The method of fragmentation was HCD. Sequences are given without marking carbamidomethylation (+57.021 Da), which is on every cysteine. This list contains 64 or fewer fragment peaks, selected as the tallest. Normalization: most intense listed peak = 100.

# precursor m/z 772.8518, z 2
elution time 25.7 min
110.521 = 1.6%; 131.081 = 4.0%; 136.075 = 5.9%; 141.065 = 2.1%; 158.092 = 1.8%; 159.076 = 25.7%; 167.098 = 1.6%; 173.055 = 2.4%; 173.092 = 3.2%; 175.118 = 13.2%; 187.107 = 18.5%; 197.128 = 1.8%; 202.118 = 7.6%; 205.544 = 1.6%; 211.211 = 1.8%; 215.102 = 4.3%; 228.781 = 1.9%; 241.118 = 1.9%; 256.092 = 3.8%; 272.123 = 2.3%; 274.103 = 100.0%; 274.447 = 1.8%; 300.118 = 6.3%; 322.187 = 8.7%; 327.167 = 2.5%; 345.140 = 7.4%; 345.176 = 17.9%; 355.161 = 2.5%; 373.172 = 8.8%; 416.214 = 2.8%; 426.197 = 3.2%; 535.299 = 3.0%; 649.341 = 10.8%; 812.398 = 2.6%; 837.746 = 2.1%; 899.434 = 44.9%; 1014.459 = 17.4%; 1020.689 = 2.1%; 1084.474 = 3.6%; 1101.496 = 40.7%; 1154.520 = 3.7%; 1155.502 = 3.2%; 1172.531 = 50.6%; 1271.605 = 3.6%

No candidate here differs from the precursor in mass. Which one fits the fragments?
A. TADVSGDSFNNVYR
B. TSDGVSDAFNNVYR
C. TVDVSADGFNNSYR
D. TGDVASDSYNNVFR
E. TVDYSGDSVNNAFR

Candidate D. The counts of b and y ions that match are 5 for A, 2 for B, 1 for C, 13 for D and 2 for E.

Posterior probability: 0.99
Peaks accounted for:
a2 131.081
immonium Y 136.075
b2-H2O 141.065
y1-NH3 158.092
b2 159.076
int GD 173.055
y1 175.118
int DV-CO 187.107
int DV 215.102
b3-H2O 256.092
int GDV 272.123
b3 274.103
y2 322.187
a4 345.176
b4-H2O 355.161
b4 373.172
b5-H2O 426.197
y4 535.299
y5 649.341
y6 812.398
y7 899.434
y8 1014.459
y9-NH3 1084.474
y9 1101.496
y10-H2O 1154.520
y10-NH3 1155.502
y10 1172.531
y11 1271.605